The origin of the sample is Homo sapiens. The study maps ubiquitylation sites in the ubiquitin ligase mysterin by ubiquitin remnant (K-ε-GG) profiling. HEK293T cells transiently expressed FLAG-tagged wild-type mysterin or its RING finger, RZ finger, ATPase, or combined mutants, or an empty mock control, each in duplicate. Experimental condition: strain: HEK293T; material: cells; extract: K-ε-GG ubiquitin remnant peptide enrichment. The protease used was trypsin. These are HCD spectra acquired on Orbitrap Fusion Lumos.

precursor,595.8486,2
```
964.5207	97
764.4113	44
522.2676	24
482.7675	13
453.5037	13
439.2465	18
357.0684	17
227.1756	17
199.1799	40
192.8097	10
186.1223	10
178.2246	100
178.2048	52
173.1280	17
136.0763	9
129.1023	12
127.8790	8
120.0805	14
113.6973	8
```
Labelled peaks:
522.2676  y4
764.4113  y5
439.2465  y6 2+
964.5207  y7
482.7675  y7 2+
227.1756  b2
199.1799  a2
120.0805  imm(F)
Likeliest peptide: LLSIK[GG]EAFR, probability 0.99
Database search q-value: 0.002
Neutral mass: 1189.683 Da